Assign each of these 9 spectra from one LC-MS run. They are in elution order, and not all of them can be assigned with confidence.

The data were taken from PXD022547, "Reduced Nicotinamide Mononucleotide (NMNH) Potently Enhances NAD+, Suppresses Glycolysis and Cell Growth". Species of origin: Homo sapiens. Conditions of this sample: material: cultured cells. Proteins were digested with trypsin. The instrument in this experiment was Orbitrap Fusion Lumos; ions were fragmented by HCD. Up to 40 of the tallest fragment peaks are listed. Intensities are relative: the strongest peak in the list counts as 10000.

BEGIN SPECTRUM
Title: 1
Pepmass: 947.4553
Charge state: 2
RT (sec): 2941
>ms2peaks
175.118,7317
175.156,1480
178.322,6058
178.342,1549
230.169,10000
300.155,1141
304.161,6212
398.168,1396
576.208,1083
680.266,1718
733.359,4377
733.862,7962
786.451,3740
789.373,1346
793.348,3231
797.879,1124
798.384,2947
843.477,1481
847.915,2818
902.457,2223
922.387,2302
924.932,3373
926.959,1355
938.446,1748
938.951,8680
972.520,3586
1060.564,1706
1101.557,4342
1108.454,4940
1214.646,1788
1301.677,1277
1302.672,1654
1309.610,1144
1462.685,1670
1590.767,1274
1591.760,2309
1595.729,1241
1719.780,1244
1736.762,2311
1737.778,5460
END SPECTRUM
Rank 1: (+229.16)-GAVEK(+72.02)GEELSC(+57.02)EER [75%]
Peak labels: 230.169 cleaved tag, 938.951 precursor-NH3²⁺, 175.118 y1, 304.161 y2, 1108.454 y9, 1101.557 b8, 786.451 b5, 972.520 b7, 793.348 y6, 1591.760 b12 isotope, 922.387 y7, 1214.646 b9, 938.446 precursor-H2O²⁺, 680.266 y5, 1302.672 b10 isotope, 843.477 b6, 1301.677 b10, 1590.767 b12, 1719.780 b13, 300.155 internal-AVE, 576.208 y4-NH3

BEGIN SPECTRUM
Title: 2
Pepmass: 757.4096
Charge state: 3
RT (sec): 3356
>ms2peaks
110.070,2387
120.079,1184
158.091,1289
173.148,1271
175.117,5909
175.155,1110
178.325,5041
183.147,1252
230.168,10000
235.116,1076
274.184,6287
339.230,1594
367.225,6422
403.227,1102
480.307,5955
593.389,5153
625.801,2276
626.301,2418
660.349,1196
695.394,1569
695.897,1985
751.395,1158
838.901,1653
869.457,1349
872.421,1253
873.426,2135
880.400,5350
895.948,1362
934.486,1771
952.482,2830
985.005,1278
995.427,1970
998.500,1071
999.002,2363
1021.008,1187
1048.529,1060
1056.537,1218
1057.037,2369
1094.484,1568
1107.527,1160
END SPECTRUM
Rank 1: (+229.16)-HLLPLTDRVDSFNEEVR selected as M+1 [99%]
Calculated monoisotopic mass: 2268.2065 Da; Protein match: Integrin beta-5 (ITGB5, P18084); Species: Homo sapiens
Peak labels: 230.168 cleaved tag, 367.225 b1, 274.184 y2, 480.307 b2, 175.117 y1, 880.400 y7, 593.389 b3, 626.301 y10²⁺ isotope, 110.070 imm(H), 999.002 b15²⁺ isotope, 625.801 y10²⁺, 695.897 b10²⁺ isotope, 995.427 y8, 838.901 y14²⁺, 339.230 a1, 695.394 b10²⁺, 1094.484 y9, 869.457 b13²⁺, 158.091 y1-NH3, 120.079 imm(F), 751.395 precursor-NH3³⁺, 403.227 y3, 998.500 b15²⁺

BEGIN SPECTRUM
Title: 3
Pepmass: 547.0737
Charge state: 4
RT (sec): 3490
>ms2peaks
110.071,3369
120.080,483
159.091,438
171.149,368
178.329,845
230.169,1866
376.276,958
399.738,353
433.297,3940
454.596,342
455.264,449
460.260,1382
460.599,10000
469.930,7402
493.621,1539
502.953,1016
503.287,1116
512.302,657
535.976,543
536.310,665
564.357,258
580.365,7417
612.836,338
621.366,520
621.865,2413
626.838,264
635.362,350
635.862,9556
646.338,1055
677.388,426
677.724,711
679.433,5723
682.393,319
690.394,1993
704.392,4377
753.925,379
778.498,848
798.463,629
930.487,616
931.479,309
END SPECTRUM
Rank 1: (+229.16)-TEWLD(-18.01)GK(+229.16)HVVFGK(+229.16) [85%]
Calculated monoisotopic mass: 2184.2664 Da; Precursor error: -0.3 ppm; Protein match: Peptidyl-prolyl cis-trans isomerase A (PPIA, P62937); Species: Homo sapiens
Peak labels: 635.862 b7²⁺, 580.365 y3, 469.930 b8³⁺, 679.433 y4, 704.392 b8²⁺, 433.297 y2, 110.071 imm(H), 230.169 cleaved tag, 460.260 b2, 503.287 b9³⁺ isotope, 646.338 b3, 502.953 b9³⁺, 376.276 y1, 778.498 y5, 536.310 b10³⁺ isotope, 512.302 internal-D(-18.01)GK(+229.16), 535.976 b10³⁺, 120.080 imm(F), 159.091 imm(W), 753.925 b9²⁺

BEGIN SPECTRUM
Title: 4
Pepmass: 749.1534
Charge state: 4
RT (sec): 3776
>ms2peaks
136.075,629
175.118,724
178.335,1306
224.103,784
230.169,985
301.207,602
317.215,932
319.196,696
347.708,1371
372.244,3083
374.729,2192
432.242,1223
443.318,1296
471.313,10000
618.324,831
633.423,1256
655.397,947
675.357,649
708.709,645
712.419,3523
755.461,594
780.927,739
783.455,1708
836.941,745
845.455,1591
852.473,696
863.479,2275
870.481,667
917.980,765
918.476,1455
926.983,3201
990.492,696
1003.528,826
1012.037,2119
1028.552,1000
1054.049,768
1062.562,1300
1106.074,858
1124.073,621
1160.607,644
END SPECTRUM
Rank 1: (+229.16)-AAVPSGASTGIYEALELRDN(+0.98)DK(+229.16)TR [98%]
Calculated monoisotopic mass: 2992.5871 Da; Precursor error: -0.9 ppm; Protein match: Alpha-enolase (ENO1, P06733); Species: Homo sapiens
Peak labels: 471.313 b3, 712.419 b6, 926.983 y13²⁺, 372.244 b2, 863.479 y5, 374.729 y4²⁺, 1012.037 y15²⁺, 783.455 b7, 845.455 y12²⁺, 918.476 y13-NH3²⁺, 1062.562 y16²⁺, 443.318 a3, 633.423 y3, 432.242 y5²⁺, 1028.552 b10, 230.169 cleaved tag, 655.397 b5, 317.215 y3²⁺, 1106.074 y17²⁺, 618.324 y13³⁺, 1003.528 y15-NH3²⁺, 1054.049 y16-NH3²⁺, 917.980 y13-H2O²⁺, 836.941 y12-NH3²⁺, 780.927 y11²⁺, 175.118 y1, 852.473 b8-H2O, 870.481 b8, 708.709 y16³⁺, 136.075 imm(Y), 301.207 b1, 755.461 a7

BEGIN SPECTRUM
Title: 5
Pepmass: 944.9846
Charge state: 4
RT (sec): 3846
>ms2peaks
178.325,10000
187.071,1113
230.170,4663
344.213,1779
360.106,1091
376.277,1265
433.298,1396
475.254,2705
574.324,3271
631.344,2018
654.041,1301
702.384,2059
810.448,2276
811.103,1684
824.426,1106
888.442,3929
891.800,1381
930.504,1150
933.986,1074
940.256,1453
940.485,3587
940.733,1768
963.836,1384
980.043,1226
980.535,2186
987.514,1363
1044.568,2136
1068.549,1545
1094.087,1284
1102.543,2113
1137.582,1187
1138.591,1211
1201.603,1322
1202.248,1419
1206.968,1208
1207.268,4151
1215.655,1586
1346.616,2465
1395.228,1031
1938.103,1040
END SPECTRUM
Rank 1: (+229.16)-NMVGAGEVDEDLEVETK(+229.16)EEC(+57.02)EK(+229.16)YGK(+229.16) selected as M+2 [99%]
Calculated monoisotopic mass: 3773.9151 Da; Protein match: Splicing factor 45 (RBM17, Q96I25); Species: Homo sapiens
Peak labels: 230.170 cleaved tag, 888.442 b7, 574.324 b3, 475.254 b2, 1346.616 b11, 810.448 y14³⁺, 1044.568 y11²⁺, 1102.543 b9, 702.384 b5, 631.344 b4, 344.213 b1, 433.298 y2, 891.800 y16³⁺, 987.514 b8, 1094.087 y12²⁺, 376.277 y1, 980.043 y10²⁺, 360.106 internal-DED

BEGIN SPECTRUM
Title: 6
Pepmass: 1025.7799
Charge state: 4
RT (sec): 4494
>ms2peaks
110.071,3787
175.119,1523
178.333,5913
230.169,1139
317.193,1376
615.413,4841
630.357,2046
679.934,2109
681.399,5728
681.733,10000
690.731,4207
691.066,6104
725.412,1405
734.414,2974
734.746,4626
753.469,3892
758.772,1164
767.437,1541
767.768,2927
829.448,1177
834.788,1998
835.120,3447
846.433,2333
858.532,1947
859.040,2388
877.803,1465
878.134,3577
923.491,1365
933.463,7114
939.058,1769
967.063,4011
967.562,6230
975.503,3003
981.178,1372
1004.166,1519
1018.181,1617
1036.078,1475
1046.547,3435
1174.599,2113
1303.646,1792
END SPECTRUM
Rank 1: (+229.16)-K(+229.16)AK(+229.16)VDEFPLC(+57.02)GHMVSDEYEQLSSEALEAAR selected as M+3 [99%]
Calculated monoisotopic mass: 4096.0854 Da; Protein match: Large ribosomal subunit protein uL16 (RPL10, P27635); Species: Homo sapiens
Peak labels: 933.463 y9, 967.562 b11²⁺ isotope, 691.066 b12³⁺ isotope, 615.413 b5²⁺, 734.746 b13³⁺ isotope, 690.731 b12³⁺, 967.063 b11²⁺, 753.469 b7²⁺, 110.071 imm(H), 878.134 b17³⁺ isotope, 835.120 b16³⁺ isotope, 1046.547 y10, 734.414 b13³⁺, 767.768 b14³⁺ isotope, 859.040 b9²⁺ isotope, 846.433 y8, 1174.599 y11, 679.934 b6²⁺, 630.357 y6, 834.788 b16³⁺, 858.532 b9²⁺, 1303.646 y12, 767.437 b14³⁺, 175.119 y1, 877.803 b17³⁺, 317.193 y3, 230.169 cleaved tag

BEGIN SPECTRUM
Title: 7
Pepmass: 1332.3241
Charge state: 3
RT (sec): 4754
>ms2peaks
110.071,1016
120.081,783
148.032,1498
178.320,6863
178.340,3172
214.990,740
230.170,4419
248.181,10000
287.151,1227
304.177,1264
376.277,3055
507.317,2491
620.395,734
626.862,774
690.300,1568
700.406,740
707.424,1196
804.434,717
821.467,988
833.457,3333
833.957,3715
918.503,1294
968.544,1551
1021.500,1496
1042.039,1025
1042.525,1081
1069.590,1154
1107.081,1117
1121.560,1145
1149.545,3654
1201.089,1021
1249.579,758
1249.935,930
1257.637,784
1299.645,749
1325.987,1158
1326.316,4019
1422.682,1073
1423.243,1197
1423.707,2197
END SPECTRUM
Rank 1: (+229.16)-FRC(+57.02)PEALFQPSFLGMESC(+57.02)GIHETTFNSIMK(+229.16) selected as M+2 [60%]
Peak labels: 230.170 cleaved tag, 1326.316 precursor-NH3³⁺ isotope, 376.277 y1, 507.317 y2, 968.544 y6, 707.424 y4, 1325.987 precursor-NH3³⁺, 1069.590 y7, 110.071 imm(H), 821.467 y5, 120.081 imm(F), 620.395 y3, 804.434 y5-NH3

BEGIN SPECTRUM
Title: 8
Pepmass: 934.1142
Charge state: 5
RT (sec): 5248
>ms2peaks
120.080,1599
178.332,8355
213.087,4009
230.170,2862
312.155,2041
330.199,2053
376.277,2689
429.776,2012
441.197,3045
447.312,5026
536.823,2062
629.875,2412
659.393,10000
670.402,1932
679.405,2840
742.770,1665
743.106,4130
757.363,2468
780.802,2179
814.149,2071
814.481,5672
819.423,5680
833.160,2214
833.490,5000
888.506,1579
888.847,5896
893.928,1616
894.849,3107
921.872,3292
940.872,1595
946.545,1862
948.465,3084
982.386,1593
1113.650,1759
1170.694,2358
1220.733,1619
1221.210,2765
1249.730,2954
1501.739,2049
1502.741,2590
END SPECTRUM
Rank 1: (+229.16)-VK(+229.16)GDVDVSVPK(+229.16)LEGDLTGPSVGVEVPDVELEC(+57.02)PDAK(+229.16) selected as M+1 [90%]
Calculated monoisotopic mass: 4664.5282 Da; Protein match: Neuroblast differentiation-associated protein AHNAK (AHNAK, Q09666); Species: Homo sapiens
Peak labels: 659.393 y4, 819.423 y5, 814.481 b17³⁺ isotope, 447.312 y2, 833.490 b18³⁺ isotope, 743.106 b15³⁺ isotope, 213.087 internal-PD, 948.465 y6, 441.197 internal-EVPD, 230.170 cleaved tag, 679.405 b9²⁺, 376.277 y1, 1502.741 y11 isotope, 629.875 b8²⁺, 833.160 b18³⁺, 814.149 b17³⁺, 536.823 b6²⁺, 330.199 y4²⁺, 1501.739 y11, 312.155 internal-VPD, 429.776 b4²⁺, 670.402 b9-H2O²⁺, 946.545 b22³⁺, 1113.650 b15²⁺, 742.770 b15³⁺

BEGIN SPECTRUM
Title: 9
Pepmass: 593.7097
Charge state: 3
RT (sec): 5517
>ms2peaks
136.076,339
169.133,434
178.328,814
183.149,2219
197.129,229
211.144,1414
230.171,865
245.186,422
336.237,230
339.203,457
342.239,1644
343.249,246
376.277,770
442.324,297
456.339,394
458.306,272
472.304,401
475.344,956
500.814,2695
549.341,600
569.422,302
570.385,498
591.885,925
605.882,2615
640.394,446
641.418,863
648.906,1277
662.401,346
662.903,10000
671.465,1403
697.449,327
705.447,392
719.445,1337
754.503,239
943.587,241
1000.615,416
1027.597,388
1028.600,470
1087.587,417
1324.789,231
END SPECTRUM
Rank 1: (+229.16)-K(+229.16)EGGLGPLNIPLL [99%]
Calculated monoisotopic mass: 1778.1072 Da; Precursor error: +0.1 ppm; Protein match: Peroxiredoxin-2 (PRDX2, P32119); Species: Homo sapiens
Peak labels: 662.903 b9²⁺, 500.814 b6²⁺, 605.882 b8²⁺, 183.149 internal-PL-CO, 342.239 y3, 211.144 internal-PL, 719.445 b10²⁺, 230.171 cleaved tag, 549.341 b7²⁺, 245.186 y2, 1000.615 b6, 472.304 b5²⁺, 1324.789 b9